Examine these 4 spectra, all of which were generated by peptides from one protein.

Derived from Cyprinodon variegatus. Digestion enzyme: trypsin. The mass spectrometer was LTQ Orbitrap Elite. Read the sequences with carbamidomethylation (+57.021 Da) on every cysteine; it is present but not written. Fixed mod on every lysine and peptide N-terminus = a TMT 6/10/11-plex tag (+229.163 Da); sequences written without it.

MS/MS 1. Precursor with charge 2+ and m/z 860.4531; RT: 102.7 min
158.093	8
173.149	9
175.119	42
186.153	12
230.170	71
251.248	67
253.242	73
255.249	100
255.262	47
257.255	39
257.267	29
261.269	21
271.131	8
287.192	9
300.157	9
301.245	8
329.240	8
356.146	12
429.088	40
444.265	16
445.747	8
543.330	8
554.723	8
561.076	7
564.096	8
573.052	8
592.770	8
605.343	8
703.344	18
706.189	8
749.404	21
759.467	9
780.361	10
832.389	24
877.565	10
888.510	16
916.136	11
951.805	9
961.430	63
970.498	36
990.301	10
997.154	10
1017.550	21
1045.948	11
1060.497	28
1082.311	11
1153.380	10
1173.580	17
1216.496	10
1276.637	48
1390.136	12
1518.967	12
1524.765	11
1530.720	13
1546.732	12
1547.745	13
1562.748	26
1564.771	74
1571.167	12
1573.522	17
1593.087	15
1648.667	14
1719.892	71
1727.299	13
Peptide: VDGSDEEVIVATTR (confident, 99%)
Fragment annotation:
158.093	8	y1-17
173.149	9	unknown
175.119	42	y1
186.153	12	unknown
230.170	71	tag ion
251.248	67	unknown
253.242	73	unknown
255.249	100	unknown
255.262	47	unknown
257.255	39	unknown
257.267	29	unknown
261.269	21	unknown
271.131	8	unknown
287.192	9	unknown
300.157	9	unknown
301.245	8	a1
329.240	8	b1
356.146	12	unknown
429.088	40	unknown
444.265	16	b2
445.747	8	unknown
543.330	8	unknown
554.723	8	unknown
561.076	7	unknown
564.096	8	unknown
573.052	8	unknown
592.770	8	unknown
605.343	8	unknown
703.344	18	b5
706.189	8	unknown
749.404	21	unknown
759.467	9	y7
780.361	10	unknown
832.389	24	b6
877.565	10	unknown
888.510	16	y8
916.136	11	unknown
951.805	9	unknown
961.430	63	b7
970.498	36	unknown
990.301	10	unknown
997.154	10	unknown
1017.550	21	y9
1045.948	11	unknown
1060.497	28	b8
1082.311	11	unknown
1153.380	10	unknown
1173.580	17	b9
1216.496	10	unknown
1276.637	48	y12
1390.136	12	unknown
1518.967	12	unknown
1524.765	11	unknown
1530.720	13	unknown
1546.732	12	unknown
1547.745	13	unknown
1562.748	26	unknown
1564.771	74	unknown
1571.167	12	unknown
1573.522	17	unknown
1593.087	15	unknown
1648.667	14	unknown
1719.892	71	precursor
1727.299	13	unknown

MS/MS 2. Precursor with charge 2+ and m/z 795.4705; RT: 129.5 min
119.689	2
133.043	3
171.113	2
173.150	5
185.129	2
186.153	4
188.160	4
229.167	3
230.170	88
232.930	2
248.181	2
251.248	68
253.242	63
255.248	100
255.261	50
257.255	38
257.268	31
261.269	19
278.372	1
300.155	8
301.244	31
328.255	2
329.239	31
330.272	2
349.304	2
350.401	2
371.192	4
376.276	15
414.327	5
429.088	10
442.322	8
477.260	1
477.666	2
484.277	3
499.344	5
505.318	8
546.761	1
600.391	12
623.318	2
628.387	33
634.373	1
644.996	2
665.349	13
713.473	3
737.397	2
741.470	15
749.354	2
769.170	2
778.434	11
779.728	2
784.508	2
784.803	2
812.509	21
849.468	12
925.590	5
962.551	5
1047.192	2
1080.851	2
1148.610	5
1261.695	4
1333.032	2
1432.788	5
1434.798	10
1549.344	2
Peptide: VLGEIALCEK (confident, 99%)
Fragment annotation:
119.689	2	unknown
133.043	3	imm(C(cam))
171.113	2	unknown
173.150	5	unknown
185.129	2	unknown
186.153	4	unknown
188.160	4	unknown
229.167	3	unknown
230.170	88	tag ion
232.930	2	unknown
248.181	2	unknown
251.248	68	unknown
253.242	63	unknown
255.248	100	unknown
255.261	50	unknown
257.255	38	unknown
257.268	31	unknown
261.269	19	unknown
278.372	1	unknown
300.155	8	int LGE
301.244	31	a1
328.255	2	unknown
329.239	31	b1
330.272	2	unknown
349.304	2	unknown
350.401	2	unknown
371.192	4	int GEIA
376.276	15	y1
414.327	5	a2
429.088	10	unknown
442.322	8	b2
477.260	1	unknown
477.666	2	unknown
484.277	3	unknown
499.344	5	b3
505.318	8	y2
546.761	1	unknown
600.391	12	a4
623.318	2	unknown
628.387	33	b4
634.373	1	unknown
644.996	2	unknown
665.349	13	y3
713.473	3	a5
737.397	2	unknown
741.470	15	b5
749.354	2	unknown
769.170	2	unknown
778.434	11	y4
779.728	2	unknown
784.508	2	a6
784.803	2	unknown
812.509	21	b6
849.468	12	y5
925.590	5	b7
962.551	5	y6
1047.192	2	unknown
1080.851	2	unknown
1148.610	5	y8
1261.695	4	y9
1333.032	2	unknown
1432.788	5	unknown
1434.798	10	unknown
1549.344	2	unknown

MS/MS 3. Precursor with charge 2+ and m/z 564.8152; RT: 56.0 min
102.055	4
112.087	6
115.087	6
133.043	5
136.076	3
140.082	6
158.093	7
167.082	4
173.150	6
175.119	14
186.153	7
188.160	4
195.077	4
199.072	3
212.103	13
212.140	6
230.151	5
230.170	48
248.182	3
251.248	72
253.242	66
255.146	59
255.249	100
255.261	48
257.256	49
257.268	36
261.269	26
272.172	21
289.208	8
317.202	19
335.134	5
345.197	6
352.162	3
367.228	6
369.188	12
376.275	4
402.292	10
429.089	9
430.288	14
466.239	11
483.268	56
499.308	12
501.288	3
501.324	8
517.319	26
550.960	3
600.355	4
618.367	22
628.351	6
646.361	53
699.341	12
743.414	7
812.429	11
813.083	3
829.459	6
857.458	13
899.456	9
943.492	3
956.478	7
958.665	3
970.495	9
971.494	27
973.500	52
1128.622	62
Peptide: SISEPNPR (confident, 99%)
Fragment annotation:
102.055	4	imm(E)
112.087	6	imm(R-17)
115.087	6	unknown
133.043	5	unknown
136.076	3	unknown
140.082	6	unknown
158.093	7	y1-17
167.082	4	unknown
173.150	6	unknown
175.119	14	y1
186.153	7	unknown
188.160	4	unknown
195.077	4	unknown
199.072	3	unknown
212.103	13	unknown
212.140	6	unknown
230.151	5	unknown
230.170	48	tag ion
248.182	3	unknown
251.248	72	unknown
253.242	66	unknown
255.146	59	y2-17
255.249	100	unknown
255.261	48	unknown
257.256	49	unknown
257.268	36	unknown
261.269	26	unknown
272.172	21	y2
289.208	8	a1
317.202	19	b1
335.134	5	unknown
345.197	6	unknown
352.162	3	unknown
367.228	6	unknown
369.188	12	y3-17
376.275	4	unknown
402.292	10	a2
429.089	9	unknown
430.288	14	b2
466.239	11	y4-17
483.268	56	y4
499.308	12	b3-18
501.288	3	unknown
501.324	8	unknown
517.319	26	b3
550.960	3	unknown
600.355	4	unknown
618.367	22	a4
628.351	6	b4-18
646.361	53	b4
699.341	12	y6
743.414	7	b5
812.429	11	y7
813.083	3	unknown
829.459	6	a6
857.458	13	b6
899.456	9	unknown
943.492	3	unknown
956.478	7	unknown
958.665	3	unknown
970.495	9	unknown
971.494	27	unknown
973.500	52	unknown
1128.622	62	precursor

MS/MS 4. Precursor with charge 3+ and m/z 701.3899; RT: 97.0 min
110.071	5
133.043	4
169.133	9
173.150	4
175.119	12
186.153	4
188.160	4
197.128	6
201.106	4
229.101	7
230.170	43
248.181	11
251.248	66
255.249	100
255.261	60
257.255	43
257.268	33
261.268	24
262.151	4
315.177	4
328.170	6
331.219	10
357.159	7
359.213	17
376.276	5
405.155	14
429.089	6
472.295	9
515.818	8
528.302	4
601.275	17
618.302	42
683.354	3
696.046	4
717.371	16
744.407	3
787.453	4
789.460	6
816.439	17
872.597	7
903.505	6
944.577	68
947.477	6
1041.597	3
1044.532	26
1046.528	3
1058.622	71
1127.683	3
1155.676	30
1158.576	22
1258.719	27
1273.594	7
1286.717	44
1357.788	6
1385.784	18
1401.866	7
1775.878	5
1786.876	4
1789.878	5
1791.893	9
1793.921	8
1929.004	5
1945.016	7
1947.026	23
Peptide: EIKDNPMVVPVCSR (confident, 99%)
Fragment annotation:
110.071	5	unknown
133.043	4	imm(C(cam))
169.133	9	int VP-28
173.150	4	unknown
175.119	12	y1
186.153	4	unknown
188.160	4	unknown
197.128	6	int VP
201.106	4	int PM-28
229.101	7	int PM
230.170	43	tag ion
248.181	11	unknown
251.248	66	unknown
255.249	100	unknown
255.261	60	unknown
257.255	43	unknown
257.268	33	unknown
261.268	24	unknown
262.151	4	y2
315.177	4	unknown
328.170	6	int PMV
331.219	10	a1
357.159	7	int PVC
359.213	17	b1
376.276	5	unknown
405.155	14	y3-17
429.089	6	unknown
472.295	9	b2
515.818	8	unknown
528.302	4	unknown
601.275	17	y5-17
618.302	42	y5
683.354	3	unknown
696.046	4	unknown
717.371	16	y6
744.407	3	unknown
787.453	4	unknown
789.460	6	unknown
816.439	17	y7
872.597	7	unknown
903.505	6	unknown
944.577	68	b4
947.477	6	y8
1041.597	3	b5-17
1044.532	26	y9
1046.528	3	unknown
1058.622	71	b5
1127.683	3	a6
1155.676	30	b6
1158.576	22	y10
1258.719	27	a7
1273.594	7	y11
1286.717	44	b7
1357.788	6	a8
1385.784	18	b8
1401.866	7	unknown
1775.878	5	unknown
1786.876	4	unknown
1789.878	5	unknown
1791.893	9	unknown
1793.921	8	unknown
1929.004	5	unknown
1945.016	7	unknown
1947.026	23	unknown

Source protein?
Valine--tRNA ligase (A0A3Q2DI65).

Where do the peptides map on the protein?
VLGEIALCEK (196-205), SISEPNPR (335-342), VDGSDEEVIVATTR (530-543), EIKDNPMVVPVCSR (658-671).

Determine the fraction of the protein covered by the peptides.
In residues: 46 of 1276, or 4%.